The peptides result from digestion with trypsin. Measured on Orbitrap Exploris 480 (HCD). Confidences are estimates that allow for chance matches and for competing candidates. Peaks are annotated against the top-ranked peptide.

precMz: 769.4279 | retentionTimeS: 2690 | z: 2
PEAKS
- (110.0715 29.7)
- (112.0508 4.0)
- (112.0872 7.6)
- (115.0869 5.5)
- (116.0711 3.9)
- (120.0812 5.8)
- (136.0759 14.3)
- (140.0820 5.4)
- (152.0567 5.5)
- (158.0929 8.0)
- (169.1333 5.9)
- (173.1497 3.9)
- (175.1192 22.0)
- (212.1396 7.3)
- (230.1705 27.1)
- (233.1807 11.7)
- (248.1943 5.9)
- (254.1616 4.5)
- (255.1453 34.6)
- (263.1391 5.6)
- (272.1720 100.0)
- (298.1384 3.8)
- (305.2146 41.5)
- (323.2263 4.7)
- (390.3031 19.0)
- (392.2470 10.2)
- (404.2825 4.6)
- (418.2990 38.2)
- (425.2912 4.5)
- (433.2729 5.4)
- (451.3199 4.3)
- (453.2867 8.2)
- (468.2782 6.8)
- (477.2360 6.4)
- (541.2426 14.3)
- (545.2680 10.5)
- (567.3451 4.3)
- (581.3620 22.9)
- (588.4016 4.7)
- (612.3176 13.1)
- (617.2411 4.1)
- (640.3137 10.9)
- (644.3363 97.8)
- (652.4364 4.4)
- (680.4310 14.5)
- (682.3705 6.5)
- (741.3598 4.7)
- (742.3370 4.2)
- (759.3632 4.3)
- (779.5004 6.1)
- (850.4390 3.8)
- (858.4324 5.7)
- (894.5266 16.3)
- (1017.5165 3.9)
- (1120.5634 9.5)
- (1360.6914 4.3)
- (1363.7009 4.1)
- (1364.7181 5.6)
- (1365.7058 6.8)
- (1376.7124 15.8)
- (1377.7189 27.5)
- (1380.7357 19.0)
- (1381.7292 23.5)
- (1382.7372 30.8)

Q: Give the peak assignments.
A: {"y1": 175.1192, "y2": 272.1720, "y5": 545.2680, "y6": 644.3363, "y7": 759.3632, "y8": 858.4324, "y10": 1120.5634, "b1": 418.2990, "b2": 581.3620, "b3": 680.4310, "b4": 779.5004, "b5": 894.5266, "y1-NH3": 158.0929, "y2-H2O": 254.1616, "y2-NH3": 255.1453, "y7-H2O": 741.3598, "y7-NH3": 742.3370, "a1": 390.3031, "a3": 652.4364, "int YV": 263.1391, "int YVVD": 477.2360, "Imm-R-NH3": 112.0872, "Imm-Y": 136.0759, "intact tag": 305.2146}

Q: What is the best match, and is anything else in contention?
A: [TMTpro]-IYVVDVGSEPR (99%)

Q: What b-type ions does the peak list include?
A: b1, b2, b3, b4 and b5.

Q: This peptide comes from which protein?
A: Methanethiol oxidase (SELENBP1, Q13228), residues 104 to 114.

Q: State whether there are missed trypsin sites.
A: It has none.